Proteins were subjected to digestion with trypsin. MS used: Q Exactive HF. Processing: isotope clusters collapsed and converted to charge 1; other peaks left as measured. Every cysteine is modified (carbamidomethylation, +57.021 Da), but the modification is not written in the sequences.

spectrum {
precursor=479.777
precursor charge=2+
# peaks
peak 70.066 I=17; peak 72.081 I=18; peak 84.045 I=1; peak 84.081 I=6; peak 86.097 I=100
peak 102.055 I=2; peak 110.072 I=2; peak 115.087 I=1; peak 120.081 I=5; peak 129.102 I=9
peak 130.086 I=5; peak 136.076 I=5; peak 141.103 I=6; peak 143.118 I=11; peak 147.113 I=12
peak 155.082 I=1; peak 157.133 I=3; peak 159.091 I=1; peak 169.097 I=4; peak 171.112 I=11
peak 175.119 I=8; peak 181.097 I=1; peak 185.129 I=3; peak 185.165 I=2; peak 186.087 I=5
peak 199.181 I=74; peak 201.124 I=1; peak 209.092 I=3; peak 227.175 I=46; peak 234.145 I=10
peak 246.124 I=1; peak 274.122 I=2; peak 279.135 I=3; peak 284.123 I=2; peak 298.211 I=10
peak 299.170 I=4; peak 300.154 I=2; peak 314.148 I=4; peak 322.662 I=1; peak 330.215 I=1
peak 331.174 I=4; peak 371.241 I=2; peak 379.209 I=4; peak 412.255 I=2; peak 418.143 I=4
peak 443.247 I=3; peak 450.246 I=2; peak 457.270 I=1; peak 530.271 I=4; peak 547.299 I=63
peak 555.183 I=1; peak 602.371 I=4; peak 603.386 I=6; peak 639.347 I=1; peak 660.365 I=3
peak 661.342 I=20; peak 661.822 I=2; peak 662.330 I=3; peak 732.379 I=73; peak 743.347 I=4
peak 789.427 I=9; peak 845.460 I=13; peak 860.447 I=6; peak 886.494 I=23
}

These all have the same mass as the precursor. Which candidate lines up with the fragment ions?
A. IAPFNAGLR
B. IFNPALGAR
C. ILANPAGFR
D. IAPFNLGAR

It's C: ILANPAGFR. Ion matches (b and y): 3 for A, 2 for B, 11 for C and 3 for D.

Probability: 0.99
Annotated peaks: 175.119: y1 +R; 379.209: y3 +GF; 450.246: y4 +A; 547.299: y5 +P; 661.342: y6 +N; 331.174: y6 2+; 732.379: y7 +A; 845.460: y8 +L; 227.175: b2 +IL; 298.211: b3 +A; 412.255: b4 +N; 530.271: y5-NH3; 322.662: y6-NH3 2+; 199.181: a2; 141.103: internal-PA-CO; 157.133: internal-LA-CO; 169.097: internal-PA; 185.129: internal-LA; 186.087: internal-AN; 299.170: internal-LAN; 70.066: imm. P; 86.097: imm. L/I; 120.081: imm. F